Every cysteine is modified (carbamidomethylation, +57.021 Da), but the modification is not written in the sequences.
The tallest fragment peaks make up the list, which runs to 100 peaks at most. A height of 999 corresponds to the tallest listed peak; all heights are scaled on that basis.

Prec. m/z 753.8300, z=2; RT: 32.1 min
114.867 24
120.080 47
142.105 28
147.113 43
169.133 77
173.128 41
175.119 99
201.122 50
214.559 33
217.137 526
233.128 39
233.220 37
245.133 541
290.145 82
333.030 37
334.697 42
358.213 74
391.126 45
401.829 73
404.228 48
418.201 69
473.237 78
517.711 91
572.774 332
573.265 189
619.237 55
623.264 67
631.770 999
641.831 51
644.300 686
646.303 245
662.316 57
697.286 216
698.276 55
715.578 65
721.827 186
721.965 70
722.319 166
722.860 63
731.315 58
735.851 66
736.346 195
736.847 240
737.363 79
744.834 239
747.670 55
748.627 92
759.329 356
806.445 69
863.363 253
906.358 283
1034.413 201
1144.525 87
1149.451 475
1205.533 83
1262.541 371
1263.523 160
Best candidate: IMLDQM(+15.99)DPEQDR
P(correct): 99%
Other candidates: n/a
Modifications: oxidation on M6
Calculated monoisotopic mass: 1505.6490 Da
Explained intensity: 66%
Backbone bonds with an ion: 10 of 11
From protein: DNA replication licensing factor MCM3 (MCM3, P25205)
Neutral mass: 1505.645 Da
Stretches of unproven order: P8-E9
Ions assigned:
y10^2	631.770
y5	644.300
b2	245.133
a2	217.137
y9	1149.451
y10	1262.541
y6	759.329
y7	906.358
b7	863.363
precursor-18^2	744.834
y11^2	697.286
y8	1034.413
precursor-64^2	721.827
y1	175.119
y8^2	517.711
y2	290.145
b4	473.237
b3	358.213
y3	418.201
y10-17^2	623.264
b6-17	731.315
int DQM(+15.99)	391.126

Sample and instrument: Sample source (organism): Homo sapiens. Fragmented by HCD.